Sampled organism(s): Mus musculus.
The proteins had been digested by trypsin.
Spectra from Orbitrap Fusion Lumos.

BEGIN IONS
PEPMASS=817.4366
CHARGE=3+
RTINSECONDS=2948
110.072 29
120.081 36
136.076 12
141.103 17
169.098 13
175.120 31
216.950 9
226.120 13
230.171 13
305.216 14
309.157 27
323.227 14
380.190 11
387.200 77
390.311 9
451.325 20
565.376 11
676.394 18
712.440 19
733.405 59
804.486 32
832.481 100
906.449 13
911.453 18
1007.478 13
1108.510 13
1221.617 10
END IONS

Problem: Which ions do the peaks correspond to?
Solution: 120.081 imm F, 141.103 int PA-CO, 169.098 int PA, 175.120 y1, 226.120 int PAG, 305.216 intact tag, 380.190 y7²⁺, 387.200 y3, 390.311 a1, 676.394 b3, 733.405 b4, 804.486 a5, 832.481 b5, 906.449 y8, 1007.478 y9, 1108.510 y10, 1221.617 y11

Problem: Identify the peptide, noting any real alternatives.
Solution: (tmtpro)-LEEGVPAGTALTTFSAVDPDR (prob. 99%)

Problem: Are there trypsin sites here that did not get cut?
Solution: Zero missed sites.

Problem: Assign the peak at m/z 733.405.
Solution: m/z 733.405 is labelled b4, which refers to the first 4 residues (LEEG), charge 1+.

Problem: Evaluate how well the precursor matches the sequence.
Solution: Error in ppm: +8.9 (calculated m/z 817.4293).

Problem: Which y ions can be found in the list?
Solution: y1, y3, y7, y8, y9, y10 and y11.